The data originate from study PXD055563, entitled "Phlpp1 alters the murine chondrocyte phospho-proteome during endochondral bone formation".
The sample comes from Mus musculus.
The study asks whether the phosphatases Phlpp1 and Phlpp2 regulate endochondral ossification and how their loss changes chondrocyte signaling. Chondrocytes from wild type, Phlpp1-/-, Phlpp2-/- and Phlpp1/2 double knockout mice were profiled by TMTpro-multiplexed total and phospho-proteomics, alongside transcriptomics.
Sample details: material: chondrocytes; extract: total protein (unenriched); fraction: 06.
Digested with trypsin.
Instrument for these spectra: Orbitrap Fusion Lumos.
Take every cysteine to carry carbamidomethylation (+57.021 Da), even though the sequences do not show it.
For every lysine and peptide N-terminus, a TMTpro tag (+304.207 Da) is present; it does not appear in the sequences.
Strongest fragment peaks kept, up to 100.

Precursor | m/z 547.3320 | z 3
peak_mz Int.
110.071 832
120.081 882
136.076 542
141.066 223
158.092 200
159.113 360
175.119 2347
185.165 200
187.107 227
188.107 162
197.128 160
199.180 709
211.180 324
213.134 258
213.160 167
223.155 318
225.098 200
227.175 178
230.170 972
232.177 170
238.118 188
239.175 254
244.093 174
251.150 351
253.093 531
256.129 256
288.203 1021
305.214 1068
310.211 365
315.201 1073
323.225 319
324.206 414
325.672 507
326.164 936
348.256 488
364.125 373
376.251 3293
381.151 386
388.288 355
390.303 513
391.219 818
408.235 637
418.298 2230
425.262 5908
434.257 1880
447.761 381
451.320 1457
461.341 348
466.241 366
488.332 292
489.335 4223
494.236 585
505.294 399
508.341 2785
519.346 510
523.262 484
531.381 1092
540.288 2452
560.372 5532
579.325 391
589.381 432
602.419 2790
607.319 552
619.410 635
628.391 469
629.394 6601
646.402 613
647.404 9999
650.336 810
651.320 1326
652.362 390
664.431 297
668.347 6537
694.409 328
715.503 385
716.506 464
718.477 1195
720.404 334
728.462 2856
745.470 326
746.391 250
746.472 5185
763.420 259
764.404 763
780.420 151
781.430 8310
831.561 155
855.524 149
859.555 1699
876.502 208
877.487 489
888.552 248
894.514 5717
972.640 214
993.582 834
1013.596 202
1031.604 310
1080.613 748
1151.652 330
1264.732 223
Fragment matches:
mz,ion
175.119,y1 +R
288.203,y2 +I
425.262,y3 +H
213.134,y3^2+
540.288,y4 +D
668.347,y5 +Q
781.430,y6 +L
391.219,y6^2+
894.514,y7 +L
447.761,y7^2+
993.582,y8 +V
1080.613,y9 +S
1151.652,y10 +A
1264.732,y11 +L
376.251,b1 +A
489.335,b2 +L
560.372,b3 +A
647.404,b4 +S
746.472,b5 +V
859.555,b6 +L
972.640,b7 +L
158.092,y1-NH3
408.235,y3-NH3
523.262,y4-NH3
650.336,y5-H2O
651.320,y5-NH3
325.672,y5-H2O^2+
326.164,y5-NH3^2+
763.420,y6-H2O
764.404,y6-NH3
876.502,y7-H2O
877.487,y7-NH3
629.394,b4-H2O
728.462,b5-H2O
348.256,a1
461.341,a2
619.410,a4
718.477,a5
831.561,a6
159.113,int. SV-CO
185.165,int. VL-CO
187.107,int. SV
199.180,int. LL-CO
213.160,int. VL
223.155,int. HI-CO
225.098,int. DH-CO
227.175,int. LL
244.093,int. QD
251.150,int. HI
253.093,int. DH
381.151,int. QDH
494.236,int. LQDH
110.071,imm H
305.214,cleaved tag
Assignment: ALASVLLQDHIR
Match probability: 0.99
Competing matches: none in contention
Modified residues: only the fixed ones
Monoisotopic mass: 1638.9742 Da
Share of listed intensity explained: 77%
Source protein: Atlastin-3 (Atl3, Q91YH5)
Location: 45-56
Observed mass: 1638.974 Da
Residues the ladder does not order: none
Likely interfering peptide: LLALGDSGVGK, 3+, precursor 546.67. Ions: y1 451.320, y2 508.341, b2 531.381, b3 602.419, y4 664.431, b4 715.503, b8 1031.604